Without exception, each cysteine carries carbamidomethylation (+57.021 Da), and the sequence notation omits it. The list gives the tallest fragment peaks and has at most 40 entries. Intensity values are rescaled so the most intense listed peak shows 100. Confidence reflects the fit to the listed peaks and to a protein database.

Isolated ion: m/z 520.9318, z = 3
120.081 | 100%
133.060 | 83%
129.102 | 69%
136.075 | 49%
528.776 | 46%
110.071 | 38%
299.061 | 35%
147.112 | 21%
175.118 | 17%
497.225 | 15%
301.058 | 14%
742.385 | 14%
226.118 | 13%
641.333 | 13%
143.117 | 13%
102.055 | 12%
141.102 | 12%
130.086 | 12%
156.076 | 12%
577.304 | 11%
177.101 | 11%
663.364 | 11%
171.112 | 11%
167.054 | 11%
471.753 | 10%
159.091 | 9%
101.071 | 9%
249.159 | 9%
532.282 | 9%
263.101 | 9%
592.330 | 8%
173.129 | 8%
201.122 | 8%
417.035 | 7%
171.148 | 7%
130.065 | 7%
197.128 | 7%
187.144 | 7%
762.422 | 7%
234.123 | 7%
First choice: KLTALDYHNPAGFN (85%)
Error: +0.2 ppm | Bonds covered: 5 of 13 | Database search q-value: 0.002 | Protein match: RNA transcription, translation and transport factor protein (RTRAF, Q9Y224) | Residues: 5-18 | Species: Homo sapiens | Peptide ends: one end was not made by the enzyme
Peak labels:
| m/z | ion |
|---|---|
| 110.071 | imm. H |
| 120.081 | imm. F |
| 133.060 | y1 |
| 136.075 | imm. Y |
| 226.118 | int(PAG) |
| 263.101 | y2-NH3 |
| 471.753 | b8²⁺ |
| 528.776 | b9²⁺ |
| 577.304 | b10²⁺ |
| 641.333 | b12²⁺ |

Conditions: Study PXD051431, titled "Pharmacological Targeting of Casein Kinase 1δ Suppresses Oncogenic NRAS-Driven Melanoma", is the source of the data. The biological source of the sample is Homo sapiens. Recorded for this sample: material: cells; treatment: bait: FLAG-S-USP46; extract: tandem affinity purification (anti-FLAG then S-protein). Protein cleavage by trypsin. Measured on Q Exactive (HCD).